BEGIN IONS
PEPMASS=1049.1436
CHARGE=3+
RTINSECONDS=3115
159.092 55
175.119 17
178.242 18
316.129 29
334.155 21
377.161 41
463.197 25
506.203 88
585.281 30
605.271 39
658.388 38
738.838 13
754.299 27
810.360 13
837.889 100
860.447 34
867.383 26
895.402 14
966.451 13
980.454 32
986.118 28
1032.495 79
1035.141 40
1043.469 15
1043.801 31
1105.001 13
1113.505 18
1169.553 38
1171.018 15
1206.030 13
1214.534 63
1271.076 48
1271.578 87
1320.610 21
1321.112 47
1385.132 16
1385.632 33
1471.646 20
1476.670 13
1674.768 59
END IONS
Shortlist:
- [+43.0058]-FWEVISDEHGIDPTGSYHGDSDLQLER (70%)
Neutral mass: 3144.409 Da
Peak identities: 175.119 y_1, 658.388 y_5, 860.447 y_7, 1032.495 y_9, 1169.553 y_10, 585.281 y_10^2, 1476.670 y_13, 738.838 y_13^2, 1674.768 y_15, 837.889 y_15^2, 895.402 y_16^2, 980.454 y_18^2, 1113.505 y_20^2, 1171.018 y_21^2, 1214.534 y_22^2, 1271.076 y_23^2, 1320.610 y_24^2, 1385.132 y_25^2, 377.161 b_2, 506.203 b_3, 605.271 b_4, 1471.646 b_12, 1105.001 y_20-NH3^2, 1206.030 y_22-NH3^2, 1043.469 parent-NH3^3, 316.129 int(WE), 159.092 immonium W, 1043.801 parent-NH3^3 M+1, 1271.578 y_23^2 M+1, 1321.112 y_24^2 M+1, 1385.632 y_25^2 M+1

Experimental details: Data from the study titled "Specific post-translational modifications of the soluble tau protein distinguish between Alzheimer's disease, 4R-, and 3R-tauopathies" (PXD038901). Species: Homo sapiens. Sample details: material: post mortem brain cortex. Proteins were proteolysed with trypsin. MS instrument: Orbitrap Fusion Lumos | fragmentation: HCD.